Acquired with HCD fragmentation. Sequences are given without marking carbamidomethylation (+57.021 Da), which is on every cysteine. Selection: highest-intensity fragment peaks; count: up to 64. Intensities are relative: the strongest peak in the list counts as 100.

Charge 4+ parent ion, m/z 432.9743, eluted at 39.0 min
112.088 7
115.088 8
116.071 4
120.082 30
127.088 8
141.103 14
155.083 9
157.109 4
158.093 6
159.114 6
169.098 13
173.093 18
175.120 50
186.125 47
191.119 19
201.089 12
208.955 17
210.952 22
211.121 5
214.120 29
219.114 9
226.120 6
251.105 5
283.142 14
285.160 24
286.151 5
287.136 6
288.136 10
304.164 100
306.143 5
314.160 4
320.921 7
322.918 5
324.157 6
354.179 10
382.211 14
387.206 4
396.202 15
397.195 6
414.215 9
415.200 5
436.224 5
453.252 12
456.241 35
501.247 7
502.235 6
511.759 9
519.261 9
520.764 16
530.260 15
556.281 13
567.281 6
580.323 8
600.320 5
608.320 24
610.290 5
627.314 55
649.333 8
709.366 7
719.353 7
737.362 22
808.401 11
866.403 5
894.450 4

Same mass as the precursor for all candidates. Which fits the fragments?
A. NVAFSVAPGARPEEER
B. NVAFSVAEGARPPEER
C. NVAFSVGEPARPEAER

Answer: B (NVAFSVAEGARPPEER).

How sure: 0.99
Matched peaks: 304.164 [y2] | 627.314 [y5] | 175.120 [y1] | 186.125 [a2] | 456.241 [y8++] | 120.082 [imm F] | 214.120 [b2] | 285.160 [b3] | 191.119 [internal AF-CO] | 173.093 [internal AE-CO] | 520.764 [y9++] | 530.260 [y4] | 556.281 [y10++] | 201.089 [internal AE] | 414.215 [b4-H2O] | 519.261 [b5] | 511.759 [y9-H2O++] | 219.114 [internal AF] | 649.333 [y12++] | 501.247 [b5-H2O] | 112.088 [imm R-NH3] | 158.093 [y1-NH3] | 502.235 [b5-NH3] | 324.157 [internal PPE] | 287.136 [y2-NH3] | 286.151 [y2-H2O] | 610.290 [y5-NH3] | 415.200 [b4-NH3] | 600.320 [b12++] | 314.160 [y5++] | 157.109 [y1-H2O] | 894.450 [y8-NH3]